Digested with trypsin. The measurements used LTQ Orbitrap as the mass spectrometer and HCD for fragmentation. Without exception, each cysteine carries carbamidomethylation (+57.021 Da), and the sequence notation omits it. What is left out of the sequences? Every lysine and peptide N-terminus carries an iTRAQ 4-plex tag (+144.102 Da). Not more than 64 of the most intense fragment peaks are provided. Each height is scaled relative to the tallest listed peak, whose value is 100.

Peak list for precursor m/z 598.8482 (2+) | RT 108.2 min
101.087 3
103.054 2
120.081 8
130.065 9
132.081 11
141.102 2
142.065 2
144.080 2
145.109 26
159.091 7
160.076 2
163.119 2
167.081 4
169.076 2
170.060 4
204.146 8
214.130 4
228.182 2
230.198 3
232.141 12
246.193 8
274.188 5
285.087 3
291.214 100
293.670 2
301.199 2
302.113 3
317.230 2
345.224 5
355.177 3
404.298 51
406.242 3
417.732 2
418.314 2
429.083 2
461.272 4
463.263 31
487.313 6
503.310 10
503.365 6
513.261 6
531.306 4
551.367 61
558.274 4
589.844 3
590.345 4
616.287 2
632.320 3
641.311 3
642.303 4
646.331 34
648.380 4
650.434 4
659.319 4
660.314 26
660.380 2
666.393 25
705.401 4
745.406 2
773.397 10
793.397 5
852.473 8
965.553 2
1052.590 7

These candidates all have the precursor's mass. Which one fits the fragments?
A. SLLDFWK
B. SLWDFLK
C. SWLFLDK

Result: B, SLWDFLK. Matched fragment ions of the b and y series: 5 for A, 11 for B and 6 for C.

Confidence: 0.99
Matched peaks:
mz,ion
291.214,y1
404.298,y2
551.367,y3
666.393,y4
852.473,y5
965.553,y6
232.141,b1
345.224,b2
531.306,b3
646.331,b4
793.397,b5
274.188,y1-NH3
648.380,y4-H2O
417.732,y5-H2O 2+
204.146,a1
317.230,a2
503.310,a3
589.844,prec-H2O 2+
302.113,internal-WD
120.081,imm F
159.091,imm W
145.109,intact tag
590.345,prec-H2O 2+ isotope